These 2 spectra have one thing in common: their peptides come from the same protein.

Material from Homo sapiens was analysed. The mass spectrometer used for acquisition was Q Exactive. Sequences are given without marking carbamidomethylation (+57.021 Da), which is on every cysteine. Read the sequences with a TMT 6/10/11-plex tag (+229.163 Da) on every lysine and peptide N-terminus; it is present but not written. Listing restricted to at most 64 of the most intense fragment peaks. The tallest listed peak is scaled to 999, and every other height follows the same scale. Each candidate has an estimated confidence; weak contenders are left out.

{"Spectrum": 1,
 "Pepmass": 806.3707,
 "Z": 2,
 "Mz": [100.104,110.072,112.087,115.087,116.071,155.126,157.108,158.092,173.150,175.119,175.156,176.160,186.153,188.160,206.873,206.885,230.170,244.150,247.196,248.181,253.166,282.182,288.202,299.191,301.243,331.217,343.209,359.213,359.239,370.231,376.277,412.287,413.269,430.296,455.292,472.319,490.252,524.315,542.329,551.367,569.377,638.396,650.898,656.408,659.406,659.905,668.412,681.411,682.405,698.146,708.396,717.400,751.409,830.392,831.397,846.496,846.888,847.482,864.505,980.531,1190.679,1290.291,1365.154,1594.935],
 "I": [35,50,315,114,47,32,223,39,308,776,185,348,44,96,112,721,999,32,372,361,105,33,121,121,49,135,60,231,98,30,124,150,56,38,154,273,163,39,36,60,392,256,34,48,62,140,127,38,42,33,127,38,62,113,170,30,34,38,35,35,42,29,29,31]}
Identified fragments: 230.170 = intact tag; 175.119 = y1+; 569.377 = y5+; 112.087 = immonium R-NH3; 472.319 = y4+; 638.396 = y6-H3PO4+; 157.108 = y1-H2O+; 455.292 = b2-H3PO4+; 288.202 = y2+; 359.239 = y3+; 158.092 = y1-NH3+; 282.182 = internal PLA
Likeliest peptide: S(+79.97)RS(+79.97)RS(+79.97)PLAIR (confidence 99%)

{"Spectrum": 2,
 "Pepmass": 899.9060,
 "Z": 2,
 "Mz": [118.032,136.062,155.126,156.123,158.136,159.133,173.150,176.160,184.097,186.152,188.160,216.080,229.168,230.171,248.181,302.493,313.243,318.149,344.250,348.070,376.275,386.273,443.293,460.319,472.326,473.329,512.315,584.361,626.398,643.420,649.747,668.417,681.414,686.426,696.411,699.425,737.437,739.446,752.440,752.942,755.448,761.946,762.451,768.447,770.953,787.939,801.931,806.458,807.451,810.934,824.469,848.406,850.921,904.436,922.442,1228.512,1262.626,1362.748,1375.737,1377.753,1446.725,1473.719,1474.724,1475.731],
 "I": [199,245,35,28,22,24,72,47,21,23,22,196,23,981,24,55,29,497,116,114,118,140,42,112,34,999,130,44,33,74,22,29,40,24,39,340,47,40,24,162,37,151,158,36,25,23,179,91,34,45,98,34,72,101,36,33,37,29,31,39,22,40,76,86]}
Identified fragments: 473.329 = y2+; 230.171 = intact tag; 699.425 = y4+; 386.273 = b1+; 512.315 = b3-H3PO4+; 376.275 = y1+; 850.921 = prec-H3PO4++; 584.361 = y3-H2O+; 443.293 = b2+; 681.414 = y4-H2O+; 768.447 = y5-H3PO4+; 848.406 = y5-H2O+; 1228.512 = b8-H3PO4+; 668.417 = b4-H3PO4+
Likeliest peptide: RGS(+79.97)RS(+79.97)S(+79.97)PEPK (confidence 99%)

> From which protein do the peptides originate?
Serine/arginine repetitive matrix protein 2 (SRRM2, Q9UQ35).